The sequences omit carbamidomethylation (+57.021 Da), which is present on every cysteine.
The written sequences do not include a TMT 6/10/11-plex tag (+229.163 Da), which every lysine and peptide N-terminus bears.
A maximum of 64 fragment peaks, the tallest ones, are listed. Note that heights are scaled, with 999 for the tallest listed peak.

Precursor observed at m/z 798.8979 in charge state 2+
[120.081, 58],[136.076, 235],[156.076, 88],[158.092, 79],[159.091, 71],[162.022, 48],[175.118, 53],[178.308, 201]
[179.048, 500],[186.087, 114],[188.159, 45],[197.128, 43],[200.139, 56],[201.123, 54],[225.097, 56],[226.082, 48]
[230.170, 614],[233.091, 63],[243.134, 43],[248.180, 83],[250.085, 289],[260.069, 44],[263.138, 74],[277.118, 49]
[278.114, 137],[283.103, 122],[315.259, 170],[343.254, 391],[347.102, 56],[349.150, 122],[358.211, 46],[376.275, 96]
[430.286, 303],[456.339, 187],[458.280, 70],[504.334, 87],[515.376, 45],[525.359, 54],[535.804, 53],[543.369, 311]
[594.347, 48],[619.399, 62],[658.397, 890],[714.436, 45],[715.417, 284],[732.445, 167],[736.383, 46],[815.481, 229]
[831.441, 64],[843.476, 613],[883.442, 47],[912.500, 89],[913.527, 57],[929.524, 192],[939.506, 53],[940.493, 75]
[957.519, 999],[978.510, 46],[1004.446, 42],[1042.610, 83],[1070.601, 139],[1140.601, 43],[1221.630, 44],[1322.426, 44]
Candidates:
1. LSLDGQNIYNAC (confidence 99%)
Formula: C65[13C]4H110N17[15N]O23S | Calculated mass: 1595.7816 Da | Intensity explained: 73% | Bond coverage: 10 of 11 | Measured neutral mass: 1595.781 Da | Termini: one end was not made by the enzyme
Peak annotations: 136.076 = Imm-Y, 158.092 = internal GQ-CO, 179.048 = y1, 186.087 = internal GQ, 201.123 = internal SL, 230.170 = cleaved tag, 250.085 = y2, 278.114 = internal YN, 315.259 = a1, 343.254 = b1, 347.102 = y3-NH3, 349.150 = internal YNA, 430.286 = b2, 515.376 = a3, 525.359 = b3-H2O, 543.369 = b3, 658.397 = b4, 715.417 = b5, 815.481 = a6, 843.476 = b6, 929.524 = a7, 939.506 = b7-H2O, 940.493 = b7-NH3, 957.519 = b7, 1042.610 = a8, 1070.601 = b8

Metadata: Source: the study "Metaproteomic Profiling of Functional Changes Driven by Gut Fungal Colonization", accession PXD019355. The biological material was derived from Mus musculus. Sample details: material: jejunal tissue. Proteins were subjected to digestion with trypsin. For these measurements the instrument was Orbitrap Fusion Lumos and fragmentation was done by HCD.